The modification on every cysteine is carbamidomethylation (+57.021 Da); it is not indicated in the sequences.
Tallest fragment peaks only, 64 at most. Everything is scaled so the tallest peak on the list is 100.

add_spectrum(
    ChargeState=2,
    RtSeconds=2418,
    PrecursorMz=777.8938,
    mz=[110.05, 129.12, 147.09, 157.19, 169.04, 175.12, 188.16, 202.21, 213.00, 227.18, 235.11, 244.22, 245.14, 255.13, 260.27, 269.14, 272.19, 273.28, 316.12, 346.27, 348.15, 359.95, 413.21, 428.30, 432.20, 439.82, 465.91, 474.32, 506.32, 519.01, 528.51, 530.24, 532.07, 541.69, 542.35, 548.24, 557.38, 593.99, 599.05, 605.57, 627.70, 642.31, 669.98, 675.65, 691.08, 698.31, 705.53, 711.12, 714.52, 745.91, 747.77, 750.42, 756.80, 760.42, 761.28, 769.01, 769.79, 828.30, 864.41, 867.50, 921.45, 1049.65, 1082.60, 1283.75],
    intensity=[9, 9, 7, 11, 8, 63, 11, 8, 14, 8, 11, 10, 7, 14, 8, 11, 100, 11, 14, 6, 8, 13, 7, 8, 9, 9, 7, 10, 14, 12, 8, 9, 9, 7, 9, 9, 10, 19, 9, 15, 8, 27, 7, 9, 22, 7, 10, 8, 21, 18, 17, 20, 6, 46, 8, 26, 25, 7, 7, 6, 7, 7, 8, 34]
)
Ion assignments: y1 +R 175.12, y6 2+ 346.27, y8 +TE 921.45, y9 +Q 1049.65, y10 2+ +H 593.99, y11 +P 1283.75, y11 2+ 642.31, b2 +RD 272.19, b4 +PH 506.32, b7 +QTE 864.41, b9 +FA 1082.60, y1-H2O 157.19, b2-NH3 255.13, a1 129.12, a2 244.22, b12 2+ or y12-H2O 2+ 691.08, prec-H2O 2+ 769.01, immonium H 110.05
Leading candidate: RDPHQTEFAQAVR
Conf.: 0.99
Not ruled out: none found
Modified residues: none | Formula: C66H103N23O21 | Calculated mass: 1553.7699 Da | Matched intensity: 44% | Bond coverage: 7 of 12 | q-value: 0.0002 | Measured neutral mass: 1553.773 Da | Residues whose order the peaks leave open: R1-D2, T6-E7, F8-A9, Q10-V12

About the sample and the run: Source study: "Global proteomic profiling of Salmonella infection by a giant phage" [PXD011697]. The biological material was derived from Salmonella phage SPN3US. Experimental condition: material: cells; medium: M9CA medium with glucose. Proteolytic enzyme: trypsin. These spectra were measured on Orbitrap Fusion Lumos. Low-resolution MS/MS; allow 0.5 m/z on fragment masses.